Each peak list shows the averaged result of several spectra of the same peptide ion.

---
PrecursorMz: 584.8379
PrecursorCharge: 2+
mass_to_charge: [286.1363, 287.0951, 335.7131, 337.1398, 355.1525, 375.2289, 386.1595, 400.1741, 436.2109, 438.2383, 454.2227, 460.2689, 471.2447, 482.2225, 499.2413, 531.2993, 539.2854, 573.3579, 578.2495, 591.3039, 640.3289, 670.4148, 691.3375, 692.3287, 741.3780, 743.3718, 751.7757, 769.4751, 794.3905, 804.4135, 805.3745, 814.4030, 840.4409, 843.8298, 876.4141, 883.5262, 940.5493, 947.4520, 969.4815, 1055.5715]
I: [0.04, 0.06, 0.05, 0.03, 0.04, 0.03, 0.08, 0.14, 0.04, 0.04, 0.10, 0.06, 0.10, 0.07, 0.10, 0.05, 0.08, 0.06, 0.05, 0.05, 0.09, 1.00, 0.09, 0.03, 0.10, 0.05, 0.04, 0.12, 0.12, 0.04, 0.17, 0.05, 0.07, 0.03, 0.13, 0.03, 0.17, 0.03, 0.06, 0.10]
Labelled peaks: y3 +TVR (375.2289), y5 +VV (573.3579), y6 +P (670.4148), y6^2 (335.7131), y7 +V (769.4751), y8 +N (883.5262), y9 +G (940.5493), y10 +D (1055.5715), b3 +LDG (286.1363), b4 +N (400.1741), b5 +V (499.2413), b5-17 (482.2225), a5 (471.2447), internal DGN (287.0951), internal DGNV (386.1595)
Peptide: LDGNVPVVTVR
How sure: 99%
Modified residues: none; Chemical formula: C51H89N15O16; Residues whose order the peaks leave open: T9-R11

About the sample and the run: Sample: Zea mays. The experiment used CID for fragmentation.